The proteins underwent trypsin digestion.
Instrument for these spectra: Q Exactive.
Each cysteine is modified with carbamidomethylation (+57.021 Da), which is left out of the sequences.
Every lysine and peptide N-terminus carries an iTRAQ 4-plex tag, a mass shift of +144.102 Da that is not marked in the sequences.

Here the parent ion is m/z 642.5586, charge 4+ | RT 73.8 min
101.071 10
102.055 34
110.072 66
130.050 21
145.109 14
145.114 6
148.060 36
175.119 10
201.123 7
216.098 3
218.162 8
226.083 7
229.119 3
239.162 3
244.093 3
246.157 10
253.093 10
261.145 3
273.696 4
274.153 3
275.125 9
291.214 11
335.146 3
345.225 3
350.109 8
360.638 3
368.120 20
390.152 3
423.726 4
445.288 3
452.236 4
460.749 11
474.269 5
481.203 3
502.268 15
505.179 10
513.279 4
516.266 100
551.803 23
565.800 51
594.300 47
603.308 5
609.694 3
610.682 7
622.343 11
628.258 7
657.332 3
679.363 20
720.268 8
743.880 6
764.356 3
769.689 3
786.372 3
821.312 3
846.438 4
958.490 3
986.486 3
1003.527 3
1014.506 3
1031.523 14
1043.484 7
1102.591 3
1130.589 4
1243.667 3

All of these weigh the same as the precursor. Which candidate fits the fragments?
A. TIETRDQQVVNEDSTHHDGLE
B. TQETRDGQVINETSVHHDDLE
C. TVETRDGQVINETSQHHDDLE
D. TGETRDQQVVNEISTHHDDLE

C fits best. For the b and y ions, the match counts are 4 for A, 5 for B, 18 for C and 5 for D.

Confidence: 99%
Peak identities: 101.071 imm. Q; 102.055 imm. E; 110.072 imm. H; 130.050 y1-H2O; 145.109 tag ion; 148.060 y1; 201.123 int VE-CO; 216.098 int SQ; 218.162 a1; 226.083 int NE-H2O; 229.119 int VE; 244.093 int NE; 246.157 b1; 253.093 int HD; 261.145 y2; 275.125 int HH; 345.225 b2; 368.120 int HDD; 390.152 int HHD; 423.726 b6²⁺; 452.236 b7²⁺; 474.269 b3; 481.203 int HDDL; 505.179 int HHDD; 516.266 b8²⁺; 565.800 b9²⁺; 622.343 b10²⁺; 628.258 y5; 679.363 b11²⁺; 743.880 b12²⁺; 769.689 b19³⁺; 846.438 b6; 1003.527 a8; 1014.506 b8-NH3; 1031.523 b8; 1102.591 a9; 1130.589 b9; 1243.667 b10